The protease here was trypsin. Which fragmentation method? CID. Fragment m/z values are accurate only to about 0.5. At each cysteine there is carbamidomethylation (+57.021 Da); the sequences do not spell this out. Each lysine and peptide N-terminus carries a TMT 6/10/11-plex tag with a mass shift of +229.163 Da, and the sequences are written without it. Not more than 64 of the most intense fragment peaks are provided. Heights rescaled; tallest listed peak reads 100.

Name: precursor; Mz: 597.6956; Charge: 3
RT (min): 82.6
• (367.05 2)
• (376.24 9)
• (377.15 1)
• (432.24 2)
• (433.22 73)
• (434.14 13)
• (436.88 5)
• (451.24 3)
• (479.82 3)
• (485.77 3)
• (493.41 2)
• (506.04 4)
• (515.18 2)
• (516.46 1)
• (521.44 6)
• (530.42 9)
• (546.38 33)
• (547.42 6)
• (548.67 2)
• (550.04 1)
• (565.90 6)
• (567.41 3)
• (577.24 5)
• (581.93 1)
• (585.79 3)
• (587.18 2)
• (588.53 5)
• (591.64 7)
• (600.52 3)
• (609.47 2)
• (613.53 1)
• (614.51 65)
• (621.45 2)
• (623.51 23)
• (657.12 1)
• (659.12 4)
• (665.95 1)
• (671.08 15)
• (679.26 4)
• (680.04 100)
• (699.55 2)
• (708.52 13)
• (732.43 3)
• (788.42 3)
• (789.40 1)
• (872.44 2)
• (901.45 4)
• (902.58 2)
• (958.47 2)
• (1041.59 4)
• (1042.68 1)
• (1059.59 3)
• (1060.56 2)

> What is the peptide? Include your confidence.
VCVSLLGTWIGK - 99%

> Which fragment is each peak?
y1+ at 376.24; y2+ at 433.22; y3+ at 546.38; y4+ at 732.43; b5+ at 788.42; b6+ at 901.45; b6++ at 451.24; b7++ at 479.82; b8+ at 1059.59; b8++ at 530.42; b9++ at 623.51; b10++ at 680.04; b11++ at 708.52; y6-H2O++ at 436.88; b8-H2O+ at 1041.59; b8-H2O++ at 521.44; b9-H2O++ at 614.51; b10-H2O++ at 671.08; b11-H2O++ at 699.55; y1+ isotope at 377.15; y2+ isotope at 434.14; y3+ isotope at 547.42; b5+ isotope at 789.40; b6+ isotope at 902.58; b8-H2O+ isotope at 1042.68; b8+ isotope at 1060.56

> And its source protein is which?
(E3-independent) E2 ubiquitin-conjugating enzyme (UBE2O, Q9C0C9), residues 1039 to 1050.

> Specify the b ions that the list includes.
b5, b6, b7, b8, b9, b10 and b11.